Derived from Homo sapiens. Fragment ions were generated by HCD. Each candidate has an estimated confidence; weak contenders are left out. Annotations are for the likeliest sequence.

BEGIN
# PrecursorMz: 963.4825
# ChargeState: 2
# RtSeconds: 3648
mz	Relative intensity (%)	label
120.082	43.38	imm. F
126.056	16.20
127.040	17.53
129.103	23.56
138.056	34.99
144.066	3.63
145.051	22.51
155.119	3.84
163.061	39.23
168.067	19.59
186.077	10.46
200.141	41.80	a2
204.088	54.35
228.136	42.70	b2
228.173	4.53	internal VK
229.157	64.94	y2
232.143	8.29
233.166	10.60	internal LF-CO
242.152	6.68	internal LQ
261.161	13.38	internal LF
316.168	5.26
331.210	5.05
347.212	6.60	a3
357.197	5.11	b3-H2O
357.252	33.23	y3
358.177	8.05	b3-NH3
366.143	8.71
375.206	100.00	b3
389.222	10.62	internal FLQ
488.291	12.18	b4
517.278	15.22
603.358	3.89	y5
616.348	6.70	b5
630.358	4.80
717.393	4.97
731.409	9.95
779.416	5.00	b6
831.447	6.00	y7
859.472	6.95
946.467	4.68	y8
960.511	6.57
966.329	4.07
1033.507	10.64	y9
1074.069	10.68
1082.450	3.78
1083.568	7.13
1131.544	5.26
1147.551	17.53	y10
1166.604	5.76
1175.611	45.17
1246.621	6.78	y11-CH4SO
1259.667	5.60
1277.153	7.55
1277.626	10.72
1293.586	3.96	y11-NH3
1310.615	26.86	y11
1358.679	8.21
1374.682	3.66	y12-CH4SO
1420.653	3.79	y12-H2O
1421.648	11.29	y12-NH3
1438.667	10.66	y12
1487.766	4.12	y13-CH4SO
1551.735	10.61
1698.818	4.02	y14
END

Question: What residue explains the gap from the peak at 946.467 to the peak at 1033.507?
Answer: Here the gap is 87.040, a match for serine (S) with its residue mass of 87.032.

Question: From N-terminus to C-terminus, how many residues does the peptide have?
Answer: The peptide has 16 residues.

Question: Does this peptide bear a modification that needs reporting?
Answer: Yes. The peptide carries the following: oxidation on M12.

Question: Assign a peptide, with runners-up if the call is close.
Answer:
#1 NLFLQYNSDNNM(ox)VKPL - 99%

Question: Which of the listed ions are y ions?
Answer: y2, y3, y5, y7, y8, y9, y10, y11, y12 and y14.

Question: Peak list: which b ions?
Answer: b2, b3, b4, b5 and b6.

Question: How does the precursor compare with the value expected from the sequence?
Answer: The expected m/z is 963.4749, making the error +7.9 ppm.

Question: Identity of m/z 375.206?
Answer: Peak at m/z 375.206, assigned b3: the first 3 residues (NLF), charge 1+.